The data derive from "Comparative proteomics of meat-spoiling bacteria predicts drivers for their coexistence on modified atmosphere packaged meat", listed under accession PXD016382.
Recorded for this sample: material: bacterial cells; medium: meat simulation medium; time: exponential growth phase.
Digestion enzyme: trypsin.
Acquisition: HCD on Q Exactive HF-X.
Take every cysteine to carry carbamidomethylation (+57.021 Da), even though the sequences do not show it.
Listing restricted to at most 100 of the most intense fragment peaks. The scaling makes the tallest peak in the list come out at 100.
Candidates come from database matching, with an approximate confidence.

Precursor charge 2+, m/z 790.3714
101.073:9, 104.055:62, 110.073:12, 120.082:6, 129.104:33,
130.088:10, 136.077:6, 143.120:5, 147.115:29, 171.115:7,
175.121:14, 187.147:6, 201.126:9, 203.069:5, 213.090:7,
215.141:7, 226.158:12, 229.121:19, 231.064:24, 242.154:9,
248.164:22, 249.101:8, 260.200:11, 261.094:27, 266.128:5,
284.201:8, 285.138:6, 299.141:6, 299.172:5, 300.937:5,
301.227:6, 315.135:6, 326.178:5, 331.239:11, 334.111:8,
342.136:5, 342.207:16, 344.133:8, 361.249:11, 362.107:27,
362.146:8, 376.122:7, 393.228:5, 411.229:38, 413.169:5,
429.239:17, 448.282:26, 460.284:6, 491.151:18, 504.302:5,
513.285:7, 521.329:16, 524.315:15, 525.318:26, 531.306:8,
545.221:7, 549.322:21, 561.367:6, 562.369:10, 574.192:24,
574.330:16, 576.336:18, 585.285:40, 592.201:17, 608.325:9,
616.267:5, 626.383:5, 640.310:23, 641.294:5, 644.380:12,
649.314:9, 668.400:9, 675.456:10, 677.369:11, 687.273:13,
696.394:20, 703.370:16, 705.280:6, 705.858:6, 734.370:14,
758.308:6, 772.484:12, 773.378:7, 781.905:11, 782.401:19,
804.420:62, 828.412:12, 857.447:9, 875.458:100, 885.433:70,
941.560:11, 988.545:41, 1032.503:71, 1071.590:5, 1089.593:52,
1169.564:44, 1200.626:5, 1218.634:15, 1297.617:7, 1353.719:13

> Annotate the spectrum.
147.12,y1
260.20,y2
331.24,y3
460.28,y4
574.33,y5
703.37,y6
804.42,y7
875.46,y8
988.55,y9
1089.59,y10
1218.63,y11
231.06,b2
362.11,b3
491.15,b4
592.20,b5
705.28,b6
129.10,y1-H2O
130.09,y1-NH3
857.45,y8-H2O
1071.59,y10-H2O
1200.63,y11-H2O
574.19,b5-H2O
687.27,b6-H2O
758.31,b7-H2O
203.07,a2
334.11,a3
315.14,internal NEA
344.13,internal MET-H2O
362.15,internal MET
376.12,internal DME
104.06,M immonium

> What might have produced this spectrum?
{"DDMETLATENEAIK": 0.99}
Likely interfering peptide: LGIQHFGGYSQFAR, 2+, precursor 790.91. Ions: b2 171.12, y1 175.12, b3 284.20, y3 393.23, b5 549.32, y5 608.33, b6 696.39, y7 828.41, y8 885.43, y9 1032.50, y10 1169.56, y11 1297.62